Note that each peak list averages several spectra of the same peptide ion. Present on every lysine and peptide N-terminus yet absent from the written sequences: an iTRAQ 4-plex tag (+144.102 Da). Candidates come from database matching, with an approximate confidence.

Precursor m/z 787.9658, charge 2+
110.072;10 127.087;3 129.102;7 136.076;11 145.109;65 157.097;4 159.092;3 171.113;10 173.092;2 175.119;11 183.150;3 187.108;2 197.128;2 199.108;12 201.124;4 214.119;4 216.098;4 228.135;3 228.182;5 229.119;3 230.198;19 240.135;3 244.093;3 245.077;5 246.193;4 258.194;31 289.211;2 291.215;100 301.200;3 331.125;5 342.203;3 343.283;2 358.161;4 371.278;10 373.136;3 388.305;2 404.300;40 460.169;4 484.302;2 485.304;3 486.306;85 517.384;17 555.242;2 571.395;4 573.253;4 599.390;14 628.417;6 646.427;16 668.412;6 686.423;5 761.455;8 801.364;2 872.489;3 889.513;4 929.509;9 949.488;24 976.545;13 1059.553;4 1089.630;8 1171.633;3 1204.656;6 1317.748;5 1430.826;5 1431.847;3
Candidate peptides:
  LLDLSQDELIK (high, 99%)
Share of listed intensity explained: 77% | Bond coverage: 10 of 10
Identified fragments: 145.109 intact tag; 201.124 internal LS; 216.098 internal SQ; 229.119 internal LD; 230.198 a1; 244.093 internal QD; 245.077 internal DE; 258.194 b1; 291.215 y1; 331.125 internal SQD; 342.203 internal LDL; 343.283 a2; 358.161 internal DEL; 371.278 b2; 373.136 internal QDE; 404.300 y2; 460.169 internal SQDE; 486.306 b3; 517.384 y3; 571.395 a4; 599.390 b4; 628.417 y4-H2O; 646.427 y4; 668.412 b5-H2O; 686.423 b5; 761.455 y5; 872.489 y6-NH3; 889.513 y6; 929.509 b7; 976.545 y7; 1089.630 y8; 1171.633 b9; 1204.656 y9; 1317.748 y10

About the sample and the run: The sample under study is from Plasmodium falciparum. Peptides were fragmented with HCD.